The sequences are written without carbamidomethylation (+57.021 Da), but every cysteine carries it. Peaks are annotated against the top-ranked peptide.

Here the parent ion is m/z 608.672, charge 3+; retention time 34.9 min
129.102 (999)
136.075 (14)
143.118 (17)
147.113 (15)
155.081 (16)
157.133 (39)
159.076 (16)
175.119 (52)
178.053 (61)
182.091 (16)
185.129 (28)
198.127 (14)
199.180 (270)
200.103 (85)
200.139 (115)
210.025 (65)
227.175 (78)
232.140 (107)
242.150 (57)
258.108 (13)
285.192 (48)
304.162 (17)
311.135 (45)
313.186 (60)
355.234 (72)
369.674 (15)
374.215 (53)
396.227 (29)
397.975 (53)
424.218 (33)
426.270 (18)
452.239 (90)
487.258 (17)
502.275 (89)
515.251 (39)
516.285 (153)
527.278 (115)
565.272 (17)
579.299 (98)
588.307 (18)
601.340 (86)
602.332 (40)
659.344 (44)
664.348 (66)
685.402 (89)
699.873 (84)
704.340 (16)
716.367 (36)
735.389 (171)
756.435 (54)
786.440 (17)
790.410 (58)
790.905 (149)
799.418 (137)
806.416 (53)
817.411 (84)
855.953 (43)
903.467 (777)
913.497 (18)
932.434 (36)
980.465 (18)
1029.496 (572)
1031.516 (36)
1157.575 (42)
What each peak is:
y1 +R 175.119
y3 +AQ 374.215
y4 +Q 502.275
y5 +V 601.340
y6 +D 716.367
y7 +T 817.411
y8 +D 932.434
y9 +P 1029.496
y9++ 515.251
y10++ +K 579.299
y12++ +GL 664.348
y13++ +A 699.873
y14++ +A 735.389
y15++ +Q 799.418
y16++ +L 855.953
b2 +LL 227.175
b3 +Q 355.234
b4 +A 426.270
y15-H2O++ 790.410
y15-NH3++ 790.905
a2 199.180
internal AAG 200.103
internal AGL 242.150
internal LQA 313.186
First choice: LLQAAGLKPDTDVQAQR, 99%
PTMs: none
Intensity explained: 42%
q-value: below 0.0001
Source protein: TRAP transport system solute receptor (RAM_11070, A0A9R0U7H1)
Location: 167-183
Order not fixed by the main ion series: G6-L7, A15-Q16

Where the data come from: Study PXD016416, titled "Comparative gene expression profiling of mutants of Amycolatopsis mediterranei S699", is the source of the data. The sample derives from Amycolatopsis mediterranei S699. Conditions of this sample: material: cells. Enzyme: trypsin. Instrument for these spectra: Q Exactive.